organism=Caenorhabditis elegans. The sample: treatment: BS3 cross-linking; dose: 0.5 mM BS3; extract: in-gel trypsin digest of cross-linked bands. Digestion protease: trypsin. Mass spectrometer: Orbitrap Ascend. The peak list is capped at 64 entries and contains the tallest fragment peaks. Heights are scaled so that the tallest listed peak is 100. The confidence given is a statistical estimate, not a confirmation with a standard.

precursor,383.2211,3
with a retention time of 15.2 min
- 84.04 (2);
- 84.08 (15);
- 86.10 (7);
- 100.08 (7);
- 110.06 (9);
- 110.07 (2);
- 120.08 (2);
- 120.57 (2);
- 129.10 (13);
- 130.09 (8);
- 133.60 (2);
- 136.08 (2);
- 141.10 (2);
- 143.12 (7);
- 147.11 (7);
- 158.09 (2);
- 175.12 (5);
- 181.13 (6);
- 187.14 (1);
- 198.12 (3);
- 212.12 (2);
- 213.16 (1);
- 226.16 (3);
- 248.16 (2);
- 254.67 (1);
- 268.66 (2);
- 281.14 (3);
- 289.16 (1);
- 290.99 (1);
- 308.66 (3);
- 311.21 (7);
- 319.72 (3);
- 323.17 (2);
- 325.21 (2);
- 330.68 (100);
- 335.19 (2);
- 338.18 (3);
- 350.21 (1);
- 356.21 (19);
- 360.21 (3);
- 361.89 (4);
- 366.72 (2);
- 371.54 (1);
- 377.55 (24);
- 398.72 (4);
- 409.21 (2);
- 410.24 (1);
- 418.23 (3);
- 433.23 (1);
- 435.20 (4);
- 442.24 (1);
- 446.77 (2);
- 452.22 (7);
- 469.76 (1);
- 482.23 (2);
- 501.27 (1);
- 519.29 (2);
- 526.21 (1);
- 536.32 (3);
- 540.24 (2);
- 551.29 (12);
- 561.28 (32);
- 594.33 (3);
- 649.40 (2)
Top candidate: (+26)-KRELIM(ox)STK
Assignment confidence: 35%
Lower-ranked matches: anything else (65%)
What each peak is:
- y1, 147.11
- y2, 248.16
- y3, 335.19
- y4, 482.23
- y1-H2O, 129.10
- y1-NH3, 130.09
- y4-CH4SO, 418.23
- b3-NH3++, 212.12
- b4-NH3, 536.32
- b4-NH3++, 268.66
- b5-NH3, 649.40
- b5-NH3++, 325.21
- b6-NH3++, 398.72
- b7-NH3++, 442.24
- p-CH4SO+++, 361.89
- p-NH3+++, 377.55
- imm. E-H2O, 84.04
- imm. K-NH3, 84.08
- imm. L/I, 86.10